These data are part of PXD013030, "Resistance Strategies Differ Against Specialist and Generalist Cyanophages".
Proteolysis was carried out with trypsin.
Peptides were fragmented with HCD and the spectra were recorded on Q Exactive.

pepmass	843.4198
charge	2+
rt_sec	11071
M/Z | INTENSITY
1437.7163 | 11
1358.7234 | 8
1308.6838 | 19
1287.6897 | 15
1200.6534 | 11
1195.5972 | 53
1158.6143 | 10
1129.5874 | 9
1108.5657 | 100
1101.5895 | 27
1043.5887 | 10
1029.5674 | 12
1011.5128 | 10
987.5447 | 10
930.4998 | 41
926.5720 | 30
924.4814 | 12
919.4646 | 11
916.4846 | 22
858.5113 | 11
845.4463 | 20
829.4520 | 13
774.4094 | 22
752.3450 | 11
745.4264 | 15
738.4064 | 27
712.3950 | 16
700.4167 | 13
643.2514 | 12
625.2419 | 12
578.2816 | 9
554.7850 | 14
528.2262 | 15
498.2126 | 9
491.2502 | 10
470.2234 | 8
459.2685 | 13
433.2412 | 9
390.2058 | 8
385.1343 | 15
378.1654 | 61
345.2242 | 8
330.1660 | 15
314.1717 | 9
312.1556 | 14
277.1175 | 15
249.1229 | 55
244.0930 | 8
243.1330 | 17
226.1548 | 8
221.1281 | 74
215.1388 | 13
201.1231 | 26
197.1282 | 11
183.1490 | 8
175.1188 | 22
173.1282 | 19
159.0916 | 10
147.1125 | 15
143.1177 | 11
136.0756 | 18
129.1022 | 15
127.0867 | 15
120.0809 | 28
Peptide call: [Gln->pyro-Glu]-QLSDTDITEQINGLR (99%)
Modifications: cyclisation to pyroglutamate on the N-terminus | Calculated mass: 1684.8268 Da | Precursor mass error: -1.0 ppm | Share of listed intensity explained: 16% | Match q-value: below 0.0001 | Precursor neutral mass: 1684.825 Da
What each peak is: y1 = 175.1188 | a2 = 197.1282 | b3 = 312.1556 | y3 = 345.2242 | y4 = 459.2685 | b5 = 528.2262 | b6-H2O = 625.2419 | b6 = 643.2514 | y6 = 700.4167 | y7 = 829.4520 | y8 = 930.4998 | y9 = 1043.5887 | y10 = 1158.6143